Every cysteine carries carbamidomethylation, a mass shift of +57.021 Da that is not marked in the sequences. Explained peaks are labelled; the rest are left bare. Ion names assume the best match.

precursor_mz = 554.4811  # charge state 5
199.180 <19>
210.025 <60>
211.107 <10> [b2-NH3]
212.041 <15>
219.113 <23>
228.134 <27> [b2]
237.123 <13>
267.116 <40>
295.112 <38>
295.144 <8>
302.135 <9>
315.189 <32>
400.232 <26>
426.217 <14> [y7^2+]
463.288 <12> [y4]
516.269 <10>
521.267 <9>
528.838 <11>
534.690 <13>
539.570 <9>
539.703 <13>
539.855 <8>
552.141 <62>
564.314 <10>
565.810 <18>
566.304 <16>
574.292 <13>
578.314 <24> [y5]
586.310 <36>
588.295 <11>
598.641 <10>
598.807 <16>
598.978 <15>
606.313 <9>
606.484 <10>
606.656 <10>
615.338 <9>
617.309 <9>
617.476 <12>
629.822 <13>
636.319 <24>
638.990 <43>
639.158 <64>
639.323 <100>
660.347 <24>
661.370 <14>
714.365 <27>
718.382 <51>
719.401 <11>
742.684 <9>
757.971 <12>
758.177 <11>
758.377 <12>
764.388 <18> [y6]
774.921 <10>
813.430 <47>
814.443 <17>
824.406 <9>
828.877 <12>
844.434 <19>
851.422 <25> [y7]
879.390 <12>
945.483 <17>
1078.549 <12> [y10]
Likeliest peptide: INASKNQQDDGKMFIGGLSWDTSKK, very likely
PTMs: none; Molecular formula: C119H190N34O40S; Precursor error: +3.3 ppm; Backbone bonds with an ion: 6 of 24; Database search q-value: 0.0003; Protein: Heterogeneous nuclear ribonucleoprotein D-like (HNRNPDL, O14979); Protein positions: 138-162; Protein's organism: Homo sapiens; Precursor neutral mass: 2767.369 Da; Residues the ladder does not order: I1-N2, A3-I15, G16-L18, T22-K25

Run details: Sample organism: Homo sapiens. The protein sample was treated with trypsin for digestion.